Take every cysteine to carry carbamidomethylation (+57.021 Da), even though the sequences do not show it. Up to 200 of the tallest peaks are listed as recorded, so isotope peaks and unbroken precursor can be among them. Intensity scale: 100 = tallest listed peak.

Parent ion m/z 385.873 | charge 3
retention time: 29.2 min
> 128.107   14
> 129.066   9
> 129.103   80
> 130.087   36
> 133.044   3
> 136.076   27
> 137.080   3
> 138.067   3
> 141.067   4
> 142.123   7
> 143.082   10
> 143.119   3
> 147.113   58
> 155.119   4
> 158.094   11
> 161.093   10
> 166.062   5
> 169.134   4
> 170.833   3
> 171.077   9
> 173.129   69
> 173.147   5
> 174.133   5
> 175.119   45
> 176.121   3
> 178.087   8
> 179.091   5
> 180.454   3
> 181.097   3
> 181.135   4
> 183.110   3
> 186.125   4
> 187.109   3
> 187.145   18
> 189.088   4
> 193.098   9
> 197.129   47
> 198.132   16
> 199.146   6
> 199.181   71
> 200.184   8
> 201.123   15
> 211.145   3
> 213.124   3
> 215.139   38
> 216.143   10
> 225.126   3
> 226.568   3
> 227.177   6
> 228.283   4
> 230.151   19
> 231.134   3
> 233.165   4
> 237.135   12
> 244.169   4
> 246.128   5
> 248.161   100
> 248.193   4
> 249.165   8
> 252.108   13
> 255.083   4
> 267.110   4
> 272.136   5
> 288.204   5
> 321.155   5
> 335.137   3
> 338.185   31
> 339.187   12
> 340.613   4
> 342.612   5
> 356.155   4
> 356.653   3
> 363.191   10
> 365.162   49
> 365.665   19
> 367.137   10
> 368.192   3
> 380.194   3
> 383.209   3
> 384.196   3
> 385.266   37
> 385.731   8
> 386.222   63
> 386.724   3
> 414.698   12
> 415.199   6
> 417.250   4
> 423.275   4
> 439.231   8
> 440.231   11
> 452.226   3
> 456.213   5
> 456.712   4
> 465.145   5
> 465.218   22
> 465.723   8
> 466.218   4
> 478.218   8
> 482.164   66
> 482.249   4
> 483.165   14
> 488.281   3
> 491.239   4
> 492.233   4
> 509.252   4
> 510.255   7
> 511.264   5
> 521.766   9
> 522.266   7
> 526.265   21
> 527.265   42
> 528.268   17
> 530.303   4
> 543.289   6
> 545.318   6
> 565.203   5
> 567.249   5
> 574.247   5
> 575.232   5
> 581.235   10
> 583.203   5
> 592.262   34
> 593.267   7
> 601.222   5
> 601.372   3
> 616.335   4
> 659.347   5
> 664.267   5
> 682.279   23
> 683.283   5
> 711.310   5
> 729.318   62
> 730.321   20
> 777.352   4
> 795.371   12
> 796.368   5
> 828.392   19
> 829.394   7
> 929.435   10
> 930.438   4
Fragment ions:
mz,ion
147.113,y1
248.161,y2
363.191,y3
478.218,y4
592.262,y5
729.318,y6
365.162,y6²⁺
828.392,y7
414.698,y7²⁺
929.435,y8
465.218,y8²⁺
521.766,y9²⁺
227.177,b2
129.103,y1-H2O
130.087,y1-NH3
230.151,y2-H2O
231.134,y2-NH3
574.247,y5-H2O
575.232,y5-NH3
711.310,y6-H2O
356.155,y6-H2O²⁺
456.213,y8-H2O²⁺
199.181,a2
380.194,p-NH3³⁺
338.185,internal TVH
367.137,internal HND
452.226,internal TVHN
482.164,internal HNDD
200.184,a2+i
249.165,y2+i
339.187,internal TVH+i
365.665,y6²⁺+i
415.199,y7²⁺+i
456.712,y8-H2O²⁺+i
465.723,y8²⁺+i
483.165,internal HNDD+i
522.266,y9²⁺+i
593.267,y5+i
730.321,y6+i
829.394,y7+i
930.438,y8+i
Putative peptide: IITVHNDDTK
Estimated confidence: high, 99%
PTMs: none
Elemental formula: C49H82N14O18
Monoisotopic mass: 1154.5932 Da
Bond coverage: 9 of 9
Species: Bombyx mori
Precursor neutral mass: 1154.597 Da
Order not fixed by the main ion series: none

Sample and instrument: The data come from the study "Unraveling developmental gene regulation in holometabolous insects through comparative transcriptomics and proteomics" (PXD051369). The sample analysed here came from Bombyx mori. Sample conditions: material: whole animal; time: pupa, day 3 post-pupation; stage: pupa. Proteolysis was carried out with trypsin. Mass spectrometer Orbitrap Exploris 480, fragmentation HCD.